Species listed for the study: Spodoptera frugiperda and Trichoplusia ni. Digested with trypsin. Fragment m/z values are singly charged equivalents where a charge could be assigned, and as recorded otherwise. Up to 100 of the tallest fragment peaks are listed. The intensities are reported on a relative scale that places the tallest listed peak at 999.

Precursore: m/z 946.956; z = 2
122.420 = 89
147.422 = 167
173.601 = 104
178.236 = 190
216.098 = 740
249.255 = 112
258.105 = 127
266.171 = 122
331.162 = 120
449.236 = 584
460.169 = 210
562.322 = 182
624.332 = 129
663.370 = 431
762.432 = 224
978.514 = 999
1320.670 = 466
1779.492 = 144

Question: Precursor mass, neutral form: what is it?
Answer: Neutral mass = 2 × (m/z − 1.00728) = 1891.897 Da.

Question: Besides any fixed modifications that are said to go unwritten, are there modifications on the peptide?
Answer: No modification to report.

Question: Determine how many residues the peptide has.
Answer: 17 residues long.

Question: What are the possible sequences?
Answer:
* SQEDIDNISEVTITNSK, high

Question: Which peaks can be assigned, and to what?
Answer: 216.098: b2, 331.162: y3-NH3, 449.236: y4, 460.169: b4, 562.322: y5, 663.370: y6, 762.432: y7, 978.514: y9, 1320.670: y12